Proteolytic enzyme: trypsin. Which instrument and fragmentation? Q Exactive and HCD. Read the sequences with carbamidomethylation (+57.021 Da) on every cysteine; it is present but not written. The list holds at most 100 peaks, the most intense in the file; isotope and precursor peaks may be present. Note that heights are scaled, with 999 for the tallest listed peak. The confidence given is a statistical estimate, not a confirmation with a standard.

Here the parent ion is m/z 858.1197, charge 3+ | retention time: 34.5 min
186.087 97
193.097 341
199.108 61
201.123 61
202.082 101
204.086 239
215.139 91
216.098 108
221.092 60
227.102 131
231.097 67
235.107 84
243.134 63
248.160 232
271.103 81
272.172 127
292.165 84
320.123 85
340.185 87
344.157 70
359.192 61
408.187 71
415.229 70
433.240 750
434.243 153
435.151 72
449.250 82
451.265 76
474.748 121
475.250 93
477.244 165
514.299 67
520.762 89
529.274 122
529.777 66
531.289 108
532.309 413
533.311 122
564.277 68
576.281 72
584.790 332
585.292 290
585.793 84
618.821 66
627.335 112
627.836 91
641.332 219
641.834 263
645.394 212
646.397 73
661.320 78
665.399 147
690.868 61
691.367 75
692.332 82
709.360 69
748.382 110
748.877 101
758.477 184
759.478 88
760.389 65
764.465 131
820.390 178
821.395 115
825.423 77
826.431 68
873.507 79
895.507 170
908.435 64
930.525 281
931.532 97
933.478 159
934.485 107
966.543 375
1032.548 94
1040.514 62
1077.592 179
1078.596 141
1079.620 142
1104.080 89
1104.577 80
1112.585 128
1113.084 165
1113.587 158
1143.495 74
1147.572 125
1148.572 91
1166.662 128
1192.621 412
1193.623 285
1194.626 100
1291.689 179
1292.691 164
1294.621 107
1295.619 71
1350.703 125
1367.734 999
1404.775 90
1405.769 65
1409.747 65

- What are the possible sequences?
  GYKPELHSQQLVDFGDLLVGQTK
Match confidence: 0.99

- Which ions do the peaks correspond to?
  248.16 is y2+ | 433.24 is y4+ | 532.31 is y5+ | 645.39 is y6+ | 758.48 is y7+ | 873.51 is y8+ | 930.53 is y9+ | 1077.59 is y10+ | 1192.62 is y11+ | 1291.69 is y12+ | 1404.78 is y13+ | 1112.59 is y20++ | 221.09 is b2+ | 825.42 is b7+ | 1040.51 is b9+ | 520.76 is b9++ | 584.79 is b10++ | 641.33 is b11++ | 690.87 is b12++ | 748.38 is b13++ | 359.19 is y3-NH3+ | 415.23 is y4-H2O+ | 514.30 is y5-H2O+ | 1104.08 is y20-NH3++ | 576.28 is b10-NH3++ | 193.10 is a2+ | 186.09 is int. GQ | 199.11 is int. PE-CO | 215.14 is int. EL-CO | 216.10 is int. SQ | 227.10 is int. PE | 243.13 is int. EL | 292.17 is int. YK | 320.12 is int. DFG | 340.19 is int. PEL | 344.16 is int. SQQ | 435.15 is int. DFGD | 477.24 is int. PELH | 564.28 is int. PELHS | 692.33 is int. PELHSQ | 434.24 is y4+ 13C | 533.31 is y5+ 13C | 585.29 is b10++ 13C | 585.79 is b10++ 13C2 | 641.83 is b11++ 13C | 646.40 is y6+ 13C | 691.37 is b12++ 13C | 748.88 is b13++ 13C | 759.48 is y7+ 13C | 826.43 is b7+ 13C | 931.53 is y9+ 13C | 1078.60 is y10+ 13C | 1104.58 is y20-NH3++ 13C | 1113.08 is y20++ 13C | 1113.59 is y20++ 13C2 | 1193.62 is y11+ 13C | 1194.63 is y11+ 13C2 | 1292.69 is y12+ 13C | 1405.77 is y13+ 13C

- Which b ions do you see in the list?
  b2, b7, b9, b10, b11, b12 and b13.

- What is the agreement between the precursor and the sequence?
  That is an error of +1.5 ppm, since the calculated m/z is 858.1184.

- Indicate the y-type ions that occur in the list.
  y2, y4, y5, y6, y7, y8, y9, y10, y11, y12, y13 and y20.